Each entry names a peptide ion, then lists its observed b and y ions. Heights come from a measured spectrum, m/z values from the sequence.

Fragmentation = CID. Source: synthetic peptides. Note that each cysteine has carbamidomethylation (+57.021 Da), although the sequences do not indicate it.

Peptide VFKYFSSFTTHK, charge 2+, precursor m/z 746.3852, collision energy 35
247.144	44	b2
284.172	32	y2
375.239	93	b3
385.219	41	y3
404.203	3	y7^2
430.221	5	b7^2
477.738	6	y8^2
486.267	86	y4
503.755	6	b8^2
538.302	432	b4
554.279	4	b9^2
559.269	35	y9^2
623.317	783	y10^2
633.336	112	y5
673.332	98	b11^2
685.371	199	b5
696.851	243	y11^2
720.367	171	y6
772.403	88	b6
807.400	453	y7
859.435	30	b7
954.468	914	y8
1006.503	45	b8
1107.551	46	b9
1117.531	999	y9
1208.599	58	b10
1245.626	118	y10
1345.658	57	b11
1392.695	5	y11

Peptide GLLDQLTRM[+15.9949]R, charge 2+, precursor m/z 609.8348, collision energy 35
175.119	18	y1
284.197	18	b3
322.154	23	y2
399.224	17	b4
410.727	999	y6^2
449.261	5	b8^2
468.240	67	y7^2
478.255	18	y3
579.303	366	y4
640.366	34	b6
692.387	6	y5
741.414	20	b7
820.446	1	y6
897.515	88	b8
935.473	10	y7
1044.551	60	b9

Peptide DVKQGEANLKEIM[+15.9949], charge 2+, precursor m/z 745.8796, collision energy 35
215.103	5	b2
279.137	71	y2
329.164	1	b6^2
343.198	38	b3
382.205	2	y6^2
408.180	17	y3
421.704	1	b8^2
471.256	138	b4
478.246	1	b9^2
482.244	9	y8^2
528.278	12	b5
536.275	179	y4
542.293	22	b10^2
574.784	32	y10^2
606.815	181	b11^2
638.832	700	y11^2
649.359	259	y5
657.320	65	b6
663.357	393	b12^2
688.366	999	y12^2
728.357	120	b7
763.402	119	y6
834.439	240	y7
842.400	55	b8
955.484	94	b9
963.482	73	y8
1020.503	487	y9
1083.579	152	b10
1148.562	171	y10
1212.622	95	b11
1276.657	14	y11
1325.706	96	b12

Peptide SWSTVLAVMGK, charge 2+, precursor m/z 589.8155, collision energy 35
204.134	46	y2
253.144	1	y5^2
274.119	397	b2
335.175	165	y3
359.220	6	y7^2
361.151	44	b3
434.243	182	y4
453.260	12	y9^2
462.198	17	b4
505.280	231	y5
546.299	18	y10^2
561.267	136	b5
618.364	508	y6
674.351	81	b6
717.433	123	y7
745.388	86	b7
818.480	159	y8
844.456	87	b8
905.512	999	y9
975.497	68	b9
1032.518	24	b10
1091.592	1	y10

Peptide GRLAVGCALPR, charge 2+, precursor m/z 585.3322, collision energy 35
175.119	103	y1
214.130	114	b2
249.163	8	b5^2
272.172	277	y2
308.665	17	y5^2
327.214	46	b3
337.176	9	y6^2
357.689	35	b7^2
385.256	95	y3
386.710	49	y7^2
393.208	61	b8^2
398.251	54	b4
422.229	18	y8^2
456.293	114	y4
478.771	50	y9^2
497.319	75	b5
498.276	56	b10^2
554.341	149	b6
556.821	98	y10^2
616.324	114	y5
673.345	868	y6
714.372	53	b7
772.413	445	y7
785.409	277	b8
843.451	511	y8
898.493	999	b9
956.535	725	y9
995.545	158	b10